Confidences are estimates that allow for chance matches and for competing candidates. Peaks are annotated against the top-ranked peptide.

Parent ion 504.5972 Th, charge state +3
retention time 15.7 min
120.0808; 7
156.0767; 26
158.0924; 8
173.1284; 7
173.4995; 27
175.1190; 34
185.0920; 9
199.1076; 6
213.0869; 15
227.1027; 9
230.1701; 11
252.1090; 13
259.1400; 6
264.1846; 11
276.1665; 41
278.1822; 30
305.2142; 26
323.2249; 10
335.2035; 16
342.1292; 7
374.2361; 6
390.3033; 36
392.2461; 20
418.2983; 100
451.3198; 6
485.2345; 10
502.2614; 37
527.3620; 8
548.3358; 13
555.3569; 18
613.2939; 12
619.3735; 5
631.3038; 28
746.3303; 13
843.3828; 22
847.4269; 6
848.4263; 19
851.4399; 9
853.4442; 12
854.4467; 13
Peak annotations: {"y1 +R": 175.1190, "y2 +T": 276.1665, "y4 +PE": 502.2614, "y5 +E": 631.3038, "y6 +D": 746.3303, "y7 +P": 843.3828, "b1 +[+304.2071]-I": 418.2983, "b2 +H": 555.3569, "b2²⁺": 278.1822, "b3²⁺ +N": 335.2035, "y1-NH3": 158.0924, "y2-NH3": 259.1400, "y4-NH3": 485.2345, "y5-H2O": 613.2939, "a1": 390.3033, "a2": 527.3620, "int PD-CO": 185.0920, "int EP-CO": 199.1076, "int PD": 213.0869, "int EP": 227.1027, "int HN": 252.1090, "int PDE": 342.1292, "tag ion": 305.2142}
Interpretation: [+304.2071]-IHNPDEPETR
Chance of being right: 99%
Competing matches: none close
Elemental formula: C58[13C]7H103N17[15N]2O22
Explained intensity: 71%
Protein: C2 calcium-dependent domain containing 5 (C2cd5, A0ABK0LND7)
Protein positions: 441-450
Measured neutral mass: 1510.770 Da

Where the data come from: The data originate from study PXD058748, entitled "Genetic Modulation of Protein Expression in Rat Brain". The sample derives from Rattus norvegicus. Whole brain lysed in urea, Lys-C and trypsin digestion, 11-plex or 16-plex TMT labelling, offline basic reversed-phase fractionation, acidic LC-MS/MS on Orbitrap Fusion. Sample details: material: whole brain. Digestion was done with trypsin. Precursors were fragmented using HCD; instrument: Orbitrap Fusion.